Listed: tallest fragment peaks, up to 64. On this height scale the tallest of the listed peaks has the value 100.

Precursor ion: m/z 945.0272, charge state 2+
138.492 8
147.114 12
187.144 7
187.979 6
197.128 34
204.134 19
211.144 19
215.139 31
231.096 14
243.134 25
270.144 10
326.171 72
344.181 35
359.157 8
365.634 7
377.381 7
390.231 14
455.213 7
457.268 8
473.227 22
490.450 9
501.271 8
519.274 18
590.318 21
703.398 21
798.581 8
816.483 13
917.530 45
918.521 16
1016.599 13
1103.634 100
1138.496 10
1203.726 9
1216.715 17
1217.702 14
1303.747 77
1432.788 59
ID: LTEIESLSVTLLAESVK[Carbamidomethyl] - possible or LTEIESLSVTLLAE[Carbamidomethyl]SVK - unlikely
Observed mass: 1888.040 Da
Peaks accounted for under the best match:
138.492 8 n/a
147.114 12 n/a
187.144 7 a2+
187.979 6 n/a
197.128 34 b2-H2O+
204.134 19 y1+
211.144 19 n/a
215.139 31 b2+
231.096 14 TE internal
243.134 25 EI internal
270.144 10 n/a
326.171 72 b3-H2O+
344.181 35 b3+
359.157 8 n/a
365.634 7 n/a
377.381 7 n/a
390.231 14 y3+
455.213 7 n/a
457.268 8 b4+
473.227 22 TEIE internal
490.450 9 n/a
501.271 8 y4-H2O+
519.274 18 y4+
590.318 21 y5+
703.398 21 y6+
798.581 8 n/a
816.483 13 y7+
917.530 45 y8+
918.521 16 n/a
1016.599 13 y9+
1103.634 100 y10+
1138.496 10 n/a
1203.726 9 n/a
1216.715 17 y11+
1217.702 14 n/a
1303.747 77 y12+
1432.788 59 y13+

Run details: The specimen is from Flavobacterium johnsoniae. The proteins had been digested by trypsin. MS/MS acquired on Q Exactive Plus. Processing: isotope clusters collapsed and converted to charge 1; other peaks left as measured.